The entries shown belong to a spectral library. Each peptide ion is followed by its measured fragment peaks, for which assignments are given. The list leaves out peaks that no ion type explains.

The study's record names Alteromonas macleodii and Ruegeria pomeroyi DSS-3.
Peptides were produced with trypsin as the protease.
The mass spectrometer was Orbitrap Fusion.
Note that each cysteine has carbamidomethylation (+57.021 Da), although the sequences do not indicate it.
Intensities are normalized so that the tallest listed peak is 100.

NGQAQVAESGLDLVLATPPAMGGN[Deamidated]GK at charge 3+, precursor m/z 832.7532
[169.097,8.8] = internal-PA
[171.113,8.8] = internal-VA
[185.129,11.7] = internal-LA
[201.123,10.4] = internal-LD-CO
[204.134,9.4] = y(2)
[229.118,7.8] = internal-LD
[283.104,13.8] = b(3)-NH3
[286.140,8.5] = internal-GLD
[300.130,21.5] = b(3)
[371.167,9.1] = b(4)
[373.171,12.1] = internal-SGLD
[415.197,17.2] = y(9)++
[433.206,10.0] = y(5)
[499.229,9.6] = b(5)
[564.242,14.6] = y(6)
[581.268,11.7] = b(6)-NH3
[598.293,14.4] = b(6)
[635.281,8.9] = y(7)
[732.334,20.7] = y(8)
[829.387,100.0] = y(9)
[930.435,27.0] = y(10)
[942.425,7.9] = b(10)
[983.468,8.6] = y(11)-H2O
[1001.470,15.8] = y(11)
[1096.540,10.6] = y(12)-H2O
[1114.562,15.4] = y(12)
[1170.538,35.3] = b(12)
[1283.619,12.6] = b(13)
Match confidence: strong, 95%

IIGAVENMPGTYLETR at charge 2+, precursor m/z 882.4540
[155.081,3.9] = internal-PG
[171.113,5.7] = internal-IG
[175.119,14.1] = y(1)
[199.180,25.0] = a(2)
[227.175,11.9] = b(2)
[228.134,12.1] = internal-GAV
[229.118,4.4] = internal-VE
[242.149,12.4] = internal-IGA
[244.092,5.1] = internal-EN
[276.166,15.9] = y(2)
[284.196,22.3] = b(3)
[327.239,8.3] = a(4)
[341.218,12.2] = internal-IGAV
[343.160,4.8] = internal-VEN
[355.233,14.3] = b(4)
[357.175,5.6] = internal-GAVE
[405.209,4.2] = y(3)
[518.292,4.6] = y(4)
[681.356,5.8] = y(5)
[839.428,5.2] = y(7)
[936.476,100.0] = y(8)
[1067.519,15.6] = y(9)
[1181.560,28.2] = y(10)
[1292.588,5.4] = y(11)-H2O
[1293.587,5.4] = y(11)-NH3
[1310.602,34.9] = y(11)
[1409.670,18.2] = y(12)
[1537.730,21.6] = y(14)
Match confidence: very strong, 99%

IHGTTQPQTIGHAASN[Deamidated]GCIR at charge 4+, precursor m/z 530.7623
[175.119,43.6] = y(1)
[195.088,49.2] = internal-HG
[197.128,35.1] = internal-TI-H2O
[215.139,46.0] = internal-TI
[226.118,65.0] = internal-QP
[251.150,90.3] = b(2)
[308.171,35.9] = b(3)
[327.166,23.9] = internal-TQP
[409.218,30.9] = b(4)
[492.256,47.4] = b(5)-H2O
[493.727,24.6] = y(9)++
[505.256,100.0] = y(4)
[510.268,22.1] = b(5)
[522.233,27.2] = y(10)++
[629.299,45.5] = y(12)++
[638.324,62.9] = b(6)
[684.821,25.9] = y(13)-NH3++
[707.313,66.5] = y(6)
[741.858,23.2] = y(14)++
[778.351,79.2] = y(7)
[849.388,90.5] = y(8)
[1043.470,40.7] = y(10)
Match confidence: very strong, 99%